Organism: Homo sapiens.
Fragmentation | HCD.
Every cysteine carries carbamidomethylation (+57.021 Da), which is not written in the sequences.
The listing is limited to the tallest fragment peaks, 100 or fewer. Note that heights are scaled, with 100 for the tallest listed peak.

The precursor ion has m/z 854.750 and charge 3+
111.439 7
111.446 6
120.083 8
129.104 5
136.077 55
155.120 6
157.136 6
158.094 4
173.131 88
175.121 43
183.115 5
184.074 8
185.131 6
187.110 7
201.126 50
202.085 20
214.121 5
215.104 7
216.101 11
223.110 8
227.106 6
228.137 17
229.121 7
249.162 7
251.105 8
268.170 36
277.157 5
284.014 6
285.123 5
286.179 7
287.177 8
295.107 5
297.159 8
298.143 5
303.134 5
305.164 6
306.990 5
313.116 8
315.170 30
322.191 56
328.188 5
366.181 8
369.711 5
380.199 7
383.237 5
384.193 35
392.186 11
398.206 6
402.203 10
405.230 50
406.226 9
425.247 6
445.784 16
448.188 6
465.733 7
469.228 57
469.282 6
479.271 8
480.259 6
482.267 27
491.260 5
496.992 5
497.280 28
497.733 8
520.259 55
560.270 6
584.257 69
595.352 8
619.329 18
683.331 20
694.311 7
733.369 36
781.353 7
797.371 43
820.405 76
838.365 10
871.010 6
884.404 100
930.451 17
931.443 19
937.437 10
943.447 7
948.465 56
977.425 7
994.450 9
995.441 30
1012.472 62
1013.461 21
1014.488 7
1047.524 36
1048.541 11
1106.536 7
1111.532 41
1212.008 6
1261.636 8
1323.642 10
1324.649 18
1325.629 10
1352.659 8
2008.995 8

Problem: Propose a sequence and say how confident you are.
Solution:
1. TVNSLGSSQSYLDVVQSNVDM[Oxidation]FR 0.99

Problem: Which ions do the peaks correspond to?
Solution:
175.121	y1
322.191	y2
469.228	y3
584.257	y4
683.331	y5
797.371	y6
884.404	y7
1012.472	y8
1111.532	y9
1325.629	y11
201.126	b2
315.170	b3
402.203	b4
1352.659	b13
158.094	y1-NH3
305.164	y2-NH3
405.230	y3-CH4SO
520.259	y4-CH4SO
619.329	y5-CH4SO
733.369	y6-CH4SO
820.405	y7-CH4SO
948.465	y8-CH4SO
994.450	y8-H2O
995.441	y8-NH3
497.733	y8-H2O++
1261.636	y11-CH4SO
183.115	b2-H2O
297.159	b3-H2O
298.143	b3-NH3
384.193	b4-H2O
497.280	b5-H2O
1106.536	b11-H2O
173.131	a2
287.177	a3
1324.649	a13
184.074	int NS-H2O
187.110	int DV-CO
202.085	int NS
214.121	int VN
215.104	int DV
216.101	int SQ
223.110	int SY-CO
228.137	int VQ
229.121	int LD
249.162	int YL-CO
251.105	int SY
277.157	int YL
285.123	int SSQ-H2O
303.134	int SSQ
328.188	int LDV
392.186	int YLD
120.083	Imm-F
136.077	Imm-Y

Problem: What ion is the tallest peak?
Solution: The peak at m/z 884.404 is the ion y7, which here means the last 7 residues (SNVDMFR), charge 1+.